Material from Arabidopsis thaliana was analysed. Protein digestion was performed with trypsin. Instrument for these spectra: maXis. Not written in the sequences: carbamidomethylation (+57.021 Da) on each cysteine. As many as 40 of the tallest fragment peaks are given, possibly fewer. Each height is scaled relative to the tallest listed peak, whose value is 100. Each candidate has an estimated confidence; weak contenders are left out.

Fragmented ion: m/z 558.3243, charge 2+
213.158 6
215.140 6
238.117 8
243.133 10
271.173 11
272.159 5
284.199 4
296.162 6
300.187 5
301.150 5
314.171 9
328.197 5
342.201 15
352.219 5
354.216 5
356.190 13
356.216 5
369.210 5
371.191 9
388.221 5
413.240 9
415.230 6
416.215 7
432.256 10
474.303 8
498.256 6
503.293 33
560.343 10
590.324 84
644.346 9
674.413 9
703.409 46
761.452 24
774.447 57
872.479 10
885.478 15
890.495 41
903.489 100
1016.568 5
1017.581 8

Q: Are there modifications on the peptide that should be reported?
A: No, none to report.

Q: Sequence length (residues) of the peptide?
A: 11 residues in total.

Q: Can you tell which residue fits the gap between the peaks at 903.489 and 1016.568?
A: gap=113.079; residue=leucine or isoleucine (L/I); residue mass=113.084

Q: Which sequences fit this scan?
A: VLEALSASGLR
Chance of being right: 99%

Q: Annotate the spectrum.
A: {"903.489": "y9", "590.324": "y6", "774.447": "y8", "703.409": "y7", "503.293": "y5", "885.478": "y9-H2O", "342.201": "b3", "271.173": "y2-NH3", "243.133": "internal LE", "432.256": "y4", "413.240": "b4", "314.171": "internal LEA", "213.158": "b2", "215.140": "internal LE-CO", "296.162": "internal LEA-H2O", "415.230": "y4-NH3", "328.197": "y3-NH3", "1016.568": "y10", "272.159": "internal ALS"}

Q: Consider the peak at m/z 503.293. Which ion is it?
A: What appears at m/z 503.293 is y5, namely the last 5 residues (ASGLR), charge 1+.